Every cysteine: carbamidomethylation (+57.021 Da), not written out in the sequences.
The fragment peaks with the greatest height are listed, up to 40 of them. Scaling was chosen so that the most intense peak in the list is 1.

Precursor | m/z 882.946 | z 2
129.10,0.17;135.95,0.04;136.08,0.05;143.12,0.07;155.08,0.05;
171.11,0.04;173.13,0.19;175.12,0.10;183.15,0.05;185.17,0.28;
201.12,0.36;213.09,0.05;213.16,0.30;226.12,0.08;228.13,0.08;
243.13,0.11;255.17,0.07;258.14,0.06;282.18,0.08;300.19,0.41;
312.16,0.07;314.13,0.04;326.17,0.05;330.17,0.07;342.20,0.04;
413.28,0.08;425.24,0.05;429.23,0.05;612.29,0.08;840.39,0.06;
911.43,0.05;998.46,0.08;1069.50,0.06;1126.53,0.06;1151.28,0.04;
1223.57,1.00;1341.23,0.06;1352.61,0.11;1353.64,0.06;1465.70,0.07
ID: SLVLEPGASAYEELMR
Est. probability: 99%
Lower-ranked matches: n/a
Formula: C77H125N19O26S
Intensity explained: 77%
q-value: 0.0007
Protein match: Carbohydrate kinase (OGH68_34225, A0ABY6IJF9)
Residues: 128-143
Organism: Streptomyces peucetius
Neutral mass: 1763.877 Da
Termini: one end was not made by the enzyme
Peak labels: 175.12 y1, 840.39 y6, 911.43 y7, 998.46 y8, 1069.50 y9, 1126.53 y10, 1223.57 y11, 612.29 y11(2+), 1352.61 y12, 1465.70 y13, 201.12 b2, 300.19 b3, 413.28 b4, 282.18 b3-18, 173.13 a2, 155.08 internal PG, 185.17 internal LV-28, 213.16 internal LV, 226.12 internal PGA, 243.13 internal LE, 342.20 internal VLE, 136.08 imm(Y)

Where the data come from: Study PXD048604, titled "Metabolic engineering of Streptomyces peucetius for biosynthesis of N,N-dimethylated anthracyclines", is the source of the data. Origin (species): Streptomyces peucetius subsp. caesius. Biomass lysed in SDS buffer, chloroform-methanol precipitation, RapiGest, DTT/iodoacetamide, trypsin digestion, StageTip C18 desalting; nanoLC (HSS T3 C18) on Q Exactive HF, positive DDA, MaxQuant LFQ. The sample was digested using trypsin. Spectra from Q Exactive HF, fragmentation method HCD.